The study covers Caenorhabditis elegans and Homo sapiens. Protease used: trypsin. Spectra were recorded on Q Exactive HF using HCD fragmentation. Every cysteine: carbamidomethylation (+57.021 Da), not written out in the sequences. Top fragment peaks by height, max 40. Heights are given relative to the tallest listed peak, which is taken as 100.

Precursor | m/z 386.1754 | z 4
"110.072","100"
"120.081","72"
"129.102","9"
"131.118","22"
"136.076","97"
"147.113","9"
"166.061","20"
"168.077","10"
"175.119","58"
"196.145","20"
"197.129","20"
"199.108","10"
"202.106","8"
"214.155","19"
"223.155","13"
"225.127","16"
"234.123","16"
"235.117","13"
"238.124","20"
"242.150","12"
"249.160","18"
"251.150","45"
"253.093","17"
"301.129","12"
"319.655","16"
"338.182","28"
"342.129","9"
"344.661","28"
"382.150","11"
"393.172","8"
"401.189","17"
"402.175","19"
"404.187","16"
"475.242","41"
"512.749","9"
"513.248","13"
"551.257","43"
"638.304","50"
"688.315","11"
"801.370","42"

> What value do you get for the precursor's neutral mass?
By the relation M = (m/z − 1.00728) × 4, M is 1540.672 Da.

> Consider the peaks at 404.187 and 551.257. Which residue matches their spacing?
The spacing comes out at 147.070. That corresponds to phenylalanine (F), residue mass 147.068.

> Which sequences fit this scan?
LHPEDFDHFNDR (prob. 99%)

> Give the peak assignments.
175.119 y1, 404.187 y3, 551.257 y4, 688.315 y5, 344.661 y5^2, 402.175 y6^2, 251.150 b2, 393.172 y6-H2O^2, 223.155 a2, 235.117 int. HP, 253.093 int. DH, 342.129 int. PED, 110.072 Imm-H, 120.081 Imm-F